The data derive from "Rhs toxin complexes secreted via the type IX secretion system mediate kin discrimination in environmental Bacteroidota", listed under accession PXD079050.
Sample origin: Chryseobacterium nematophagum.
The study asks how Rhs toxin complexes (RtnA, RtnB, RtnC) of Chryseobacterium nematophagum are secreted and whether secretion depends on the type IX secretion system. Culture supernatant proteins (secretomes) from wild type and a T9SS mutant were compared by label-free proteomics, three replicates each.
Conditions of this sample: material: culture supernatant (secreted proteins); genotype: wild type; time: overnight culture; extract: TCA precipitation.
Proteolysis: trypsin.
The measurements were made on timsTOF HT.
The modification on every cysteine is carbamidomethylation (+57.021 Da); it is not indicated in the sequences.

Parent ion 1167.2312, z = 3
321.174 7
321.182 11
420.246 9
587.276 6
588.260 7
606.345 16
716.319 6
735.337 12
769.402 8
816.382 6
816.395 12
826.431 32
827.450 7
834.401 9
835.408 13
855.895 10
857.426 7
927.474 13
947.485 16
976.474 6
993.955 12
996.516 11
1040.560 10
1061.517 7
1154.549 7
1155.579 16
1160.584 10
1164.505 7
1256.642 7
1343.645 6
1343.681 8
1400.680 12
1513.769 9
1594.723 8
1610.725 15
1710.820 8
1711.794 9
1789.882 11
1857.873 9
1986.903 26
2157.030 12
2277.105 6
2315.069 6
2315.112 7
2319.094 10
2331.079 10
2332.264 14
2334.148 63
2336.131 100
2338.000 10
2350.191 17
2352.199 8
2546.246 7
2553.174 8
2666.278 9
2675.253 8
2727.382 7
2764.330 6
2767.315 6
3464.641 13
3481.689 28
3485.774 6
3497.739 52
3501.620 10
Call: AGATEASFVLNTGDNYVFELGSTDLTGYSVVSSK (prob. 99%)
Modifications: none
Error: +1.1 ppm
Share of listed intensity explained: 35%
Bonds covered: 19 of 33
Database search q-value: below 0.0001
Protein: GEVED domain-containing protein (D1632_04955, A0A3M7LE63)
Protein positions: 1397-1430
Measured neutral mass: 3498.672 Da
Fragment matches: y3 = 321.174, y4 = 420.246, b7 = 588.260, y6 = 606.345, b8 = 735.337, y7 = 769.402, b9-H2O = 816.382, y8 = 826.431, b9 = 834.401, y9 = 927.474, b10 = 947.485, y10 = 1040.560, b11 = 1061.517, y11 = 1155.579, y12 = 1256.642, y13 = 1343.681, y14 = 1400.680, y15 = 1513.769, b16-NH3 = 1594.723, b17 = 1710.820, y17 = 1789.882, b18 = 1857.873, b19 = 1986.903, b21 = 2157.030, y24 = 2553.174, y25 = 2666.278